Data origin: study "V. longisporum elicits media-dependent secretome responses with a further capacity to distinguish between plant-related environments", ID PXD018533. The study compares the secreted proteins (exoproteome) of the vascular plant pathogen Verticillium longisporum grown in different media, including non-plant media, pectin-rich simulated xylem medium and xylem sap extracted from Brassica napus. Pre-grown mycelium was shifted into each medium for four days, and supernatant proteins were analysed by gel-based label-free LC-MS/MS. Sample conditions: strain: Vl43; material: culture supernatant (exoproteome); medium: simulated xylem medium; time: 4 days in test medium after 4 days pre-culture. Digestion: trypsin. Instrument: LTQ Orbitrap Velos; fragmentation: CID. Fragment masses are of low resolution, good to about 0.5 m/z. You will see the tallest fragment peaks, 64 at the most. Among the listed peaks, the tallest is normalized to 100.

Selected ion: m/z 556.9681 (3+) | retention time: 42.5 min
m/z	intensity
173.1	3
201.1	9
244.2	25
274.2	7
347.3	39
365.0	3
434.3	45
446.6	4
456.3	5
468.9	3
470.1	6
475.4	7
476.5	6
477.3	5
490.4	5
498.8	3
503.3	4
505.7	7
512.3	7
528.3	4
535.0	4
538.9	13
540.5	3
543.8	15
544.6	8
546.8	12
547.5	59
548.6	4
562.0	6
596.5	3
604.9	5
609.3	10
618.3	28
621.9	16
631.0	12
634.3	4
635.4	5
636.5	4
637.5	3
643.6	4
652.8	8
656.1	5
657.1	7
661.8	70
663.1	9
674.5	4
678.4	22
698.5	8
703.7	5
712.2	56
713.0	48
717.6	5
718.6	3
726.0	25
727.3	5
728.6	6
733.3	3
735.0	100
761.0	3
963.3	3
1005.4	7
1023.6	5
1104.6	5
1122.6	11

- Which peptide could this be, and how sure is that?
  TVILGSHLDSVISGDR (99%)

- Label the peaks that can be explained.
  347.3 y3, 434.3 y4, 547.5 y5, 733.3 y7, 621.9 y12++, 678.4 y13++, 735.0 y14++, 201.1 b2, 468.9 b9++, 1023.6 b10, 512.3 b10++, 1122.6 b11, 562.0 b11++, 618.3 b12++, 661.8 b13++, 726.0 y14-H2O++, 609.3 b12-H2O++, 652.8 b13-H2O++, 173.1 a2, 548.6 y5 M+1

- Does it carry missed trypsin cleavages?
  No site was missed.

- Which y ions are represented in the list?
  y3, y4, y5, y7, y12, y13 and y14.

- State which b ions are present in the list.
  b2, b9, b10, b11, b12 and b13.